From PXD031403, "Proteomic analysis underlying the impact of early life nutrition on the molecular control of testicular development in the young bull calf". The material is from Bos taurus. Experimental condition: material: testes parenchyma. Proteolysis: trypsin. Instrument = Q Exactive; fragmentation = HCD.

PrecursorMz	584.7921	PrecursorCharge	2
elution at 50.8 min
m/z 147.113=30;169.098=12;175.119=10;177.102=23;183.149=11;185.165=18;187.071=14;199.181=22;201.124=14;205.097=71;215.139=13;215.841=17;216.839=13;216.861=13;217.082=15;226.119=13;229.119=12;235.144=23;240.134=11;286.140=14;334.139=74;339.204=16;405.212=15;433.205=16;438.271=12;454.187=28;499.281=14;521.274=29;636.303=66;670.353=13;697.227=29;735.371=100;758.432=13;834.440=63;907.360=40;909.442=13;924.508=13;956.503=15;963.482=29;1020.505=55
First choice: DEGNWLHAVK
P(correct): 60%
Neutral mass: 1167.570 Da
Labelled peaks:
m/z 147.113=30 y1;169.098=12 unassigned;175.119=10 unassigned;177.102=23 unassigned;183.149=11 unassigned;185.165=18 unassigned;187.071=14 unassigned;199.181=22 unassigned;201.124=14 unassigned;205.097=71 unassigned;215.139=13 unassigned;215.841=17 unassigned;216.839=13 unassigned;216.861=13 unassigned;217.082=15 a2;226.119=13 unassigned;229.119=12 unassigned;235.144=23 unassigned;240.134=11 unassigned;286.140=14 unassigned;334.139=74 unassigned;339.204=16 unassigned;405.212=15 unassigned;433.205=16 unassigned;438.271=12 unassigned;454.187=28 unassigned;499.281=14 unassigned;521.274=29 unassigned;636.303=66 unassigned;670.353=13 unassigned;697.227=29 unassigned;735.371=100 unassigned;758.432=13 unassigned;834.440=63 unassigned;907.360=40 unassigned;909.442=13 unassigned;924.508=13 y8;956.503=15 unassigned;963.482=29 unassigned;1020.505=55 unassigned